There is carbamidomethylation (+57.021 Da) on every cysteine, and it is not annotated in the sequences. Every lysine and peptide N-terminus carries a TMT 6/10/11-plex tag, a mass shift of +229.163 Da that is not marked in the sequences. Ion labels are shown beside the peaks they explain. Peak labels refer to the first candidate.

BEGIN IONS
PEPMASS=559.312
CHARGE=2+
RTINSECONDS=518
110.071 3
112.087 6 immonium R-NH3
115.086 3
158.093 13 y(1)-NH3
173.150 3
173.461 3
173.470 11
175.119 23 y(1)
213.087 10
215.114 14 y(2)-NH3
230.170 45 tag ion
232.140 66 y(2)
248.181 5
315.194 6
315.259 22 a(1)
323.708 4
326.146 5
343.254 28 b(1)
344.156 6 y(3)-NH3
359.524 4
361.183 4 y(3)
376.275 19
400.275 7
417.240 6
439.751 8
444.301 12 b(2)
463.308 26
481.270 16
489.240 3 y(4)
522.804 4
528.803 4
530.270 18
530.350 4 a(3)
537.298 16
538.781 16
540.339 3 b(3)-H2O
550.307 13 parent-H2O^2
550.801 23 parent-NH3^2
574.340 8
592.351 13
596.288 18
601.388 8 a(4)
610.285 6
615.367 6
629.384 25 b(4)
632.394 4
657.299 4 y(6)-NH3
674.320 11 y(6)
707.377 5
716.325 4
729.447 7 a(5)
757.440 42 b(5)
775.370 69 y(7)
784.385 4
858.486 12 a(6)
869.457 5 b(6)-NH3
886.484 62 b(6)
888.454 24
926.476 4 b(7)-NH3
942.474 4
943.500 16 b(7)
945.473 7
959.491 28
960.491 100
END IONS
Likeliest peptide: ITNAQEGR [0.99]
Modified residues: only the fixed ones
Molecular formula: C43[13C]4H81N14[15N]O16
Share of listed intensity explained: 56%
Protein: Thioesterase domain-containing protein (CTHT_0044730, G0S966)
Position in protein: 38-45
Order taken from the database: N3-A4

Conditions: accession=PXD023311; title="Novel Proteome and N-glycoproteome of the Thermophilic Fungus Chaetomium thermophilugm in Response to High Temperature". Source species: Thermochaetoides thermophila. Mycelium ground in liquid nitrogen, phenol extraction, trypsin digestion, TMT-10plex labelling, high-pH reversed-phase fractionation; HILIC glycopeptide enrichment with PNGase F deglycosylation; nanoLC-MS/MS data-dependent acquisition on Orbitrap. Sample conditions: strain: CGMCC 3.17990; material: mycelium; medium: CCM medium; time: 3 days growth; temperature: 30, 50 and 55 °C mixed in one TMT set; fraction: 15. Digestion enzyme: trypsin. Acquired on Q Exactive Plus with HCD.